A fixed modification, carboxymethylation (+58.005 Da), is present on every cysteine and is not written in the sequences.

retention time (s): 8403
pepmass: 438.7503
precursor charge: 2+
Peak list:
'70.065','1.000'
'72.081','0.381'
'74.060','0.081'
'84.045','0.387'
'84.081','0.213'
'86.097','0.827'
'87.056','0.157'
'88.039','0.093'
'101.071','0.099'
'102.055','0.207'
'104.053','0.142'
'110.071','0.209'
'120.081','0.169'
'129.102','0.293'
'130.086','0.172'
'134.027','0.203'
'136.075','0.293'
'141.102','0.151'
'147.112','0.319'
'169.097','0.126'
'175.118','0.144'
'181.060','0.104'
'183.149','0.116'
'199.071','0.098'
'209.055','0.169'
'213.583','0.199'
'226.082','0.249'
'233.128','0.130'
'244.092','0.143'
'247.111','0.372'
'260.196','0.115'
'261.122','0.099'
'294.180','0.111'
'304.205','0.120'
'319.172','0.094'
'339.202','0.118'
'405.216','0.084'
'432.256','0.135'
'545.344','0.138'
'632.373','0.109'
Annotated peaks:
70.065,immonium P
86.097,immonium L/I
136.075,immonium Y
141.102,a2
169.097,b2
175.118,y1
319.172,y3
432.256,y4
545.344,y5
Best candidate: APYLLGSR (confidence 0.99)
Modifications: none
Theoretical neutral mass: 875.4865 Da
Mass error: -0.5 ppm
Matched intensity: 35%
Bonds covered: 5 of 7
Observed mass: 875.486 Da
Residues whose order the peaks leave open: A1-P2, G6-S7

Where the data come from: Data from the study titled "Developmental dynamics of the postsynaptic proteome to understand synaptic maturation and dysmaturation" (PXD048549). Species listed for the study: Callithrix jacchus and Mus musculus. The sample: health: normal; time: adult; extract: postsynaptic density fraction. The digesting enzyme was trypsin. Spectra were recorded on Q Exactive HF-X using HCD fragmentation.